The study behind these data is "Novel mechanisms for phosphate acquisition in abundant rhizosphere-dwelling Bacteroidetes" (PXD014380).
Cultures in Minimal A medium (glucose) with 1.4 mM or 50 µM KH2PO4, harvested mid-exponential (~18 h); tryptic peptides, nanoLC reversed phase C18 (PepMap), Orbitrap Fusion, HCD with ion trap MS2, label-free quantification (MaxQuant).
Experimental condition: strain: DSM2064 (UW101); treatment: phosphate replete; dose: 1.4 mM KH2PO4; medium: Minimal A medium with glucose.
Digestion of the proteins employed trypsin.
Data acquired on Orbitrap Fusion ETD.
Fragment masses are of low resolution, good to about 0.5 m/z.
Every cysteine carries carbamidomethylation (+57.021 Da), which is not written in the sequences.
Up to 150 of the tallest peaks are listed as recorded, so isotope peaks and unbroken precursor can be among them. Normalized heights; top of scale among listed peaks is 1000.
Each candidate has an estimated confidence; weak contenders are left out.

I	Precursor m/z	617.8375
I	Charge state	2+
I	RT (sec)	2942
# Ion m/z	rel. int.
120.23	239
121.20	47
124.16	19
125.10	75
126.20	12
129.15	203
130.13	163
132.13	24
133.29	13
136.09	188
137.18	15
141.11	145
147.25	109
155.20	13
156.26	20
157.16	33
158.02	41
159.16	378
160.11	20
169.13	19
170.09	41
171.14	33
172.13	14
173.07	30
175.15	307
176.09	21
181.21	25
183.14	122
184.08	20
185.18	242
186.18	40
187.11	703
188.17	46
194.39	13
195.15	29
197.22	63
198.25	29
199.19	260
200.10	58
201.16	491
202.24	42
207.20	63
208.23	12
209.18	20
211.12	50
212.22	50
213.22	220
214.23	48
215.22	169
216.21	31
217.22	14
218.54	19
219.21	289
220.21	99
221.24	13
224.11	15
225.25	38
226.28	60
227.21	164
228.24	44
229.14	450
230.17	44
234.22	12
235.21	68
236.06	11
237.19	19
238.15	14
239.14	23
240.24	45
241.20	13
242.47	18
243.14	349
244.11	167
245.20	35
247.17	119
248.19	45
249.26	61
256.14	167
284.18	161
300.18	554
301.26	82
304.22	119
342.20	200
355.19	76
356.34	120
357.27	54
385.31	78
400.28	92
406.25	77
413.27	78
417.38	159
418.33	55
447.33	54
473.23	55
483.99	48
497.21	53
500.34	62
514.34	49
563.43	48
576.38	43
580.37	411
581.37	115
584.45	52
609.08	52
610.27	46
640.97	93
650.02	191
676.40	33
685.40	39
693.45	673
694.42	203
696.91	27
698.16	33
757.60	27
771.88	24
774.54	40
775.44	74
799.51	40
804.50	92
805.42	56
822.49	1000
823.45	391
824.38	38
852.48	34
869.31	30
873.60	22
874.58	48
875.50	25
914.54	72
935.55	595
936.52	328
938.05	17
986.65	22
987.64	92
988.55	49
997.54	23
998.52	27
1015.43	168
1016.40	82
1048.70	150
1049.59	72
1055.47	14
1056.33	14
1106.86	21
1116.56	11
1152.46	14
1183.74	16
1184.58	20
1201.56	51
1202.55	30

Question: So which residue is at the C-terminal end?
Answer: The residue is arginine (R).

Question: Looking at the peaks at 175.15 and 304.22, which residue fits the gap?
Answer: The peaks are 129.07 apart, matching glutamate (E) with residue mass 129.04.

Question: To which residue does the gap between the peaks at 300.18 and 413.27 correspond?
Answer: Here the gap is 113.09, a match for leucine or isoleucine (L/I) with its residue mass of 113.08.

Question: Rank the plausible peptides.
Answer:
  GELLELYIER (99%)

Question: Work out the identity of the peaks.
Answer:
  175.15 y1
  304.22 y2
  417.38 y3
  580.37 y4
  693.45 y5
  822.49 y6
  935.55 y7
  1048.70 y8
  187.11 b2
  300.18 b3
  413.27 b4
  157.16 y1-H2O
  400.28 y3-NH3
  676.40 y5-NH3
  804.50 y6-H2O
  159.16 a2
  385.31 a4
  514.34 a5
  136.09 Imm-Y
  418.33 y3 13C
  581.37 y4 13C
  694.42 y5 13C
  823.45 y6 13C
  936.52 y7 13C
  1049.59 y8 13C

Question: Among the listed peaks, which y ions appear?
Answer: y1, y2, y3, y4, y5, y6, y7 and y8.

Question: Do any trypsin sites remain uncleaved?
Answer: None were missed.

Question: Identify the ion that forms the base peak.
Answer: The peak at m/z 822.49 comes from y6, that is, the last 6 residues (ELYIER), charge 1+.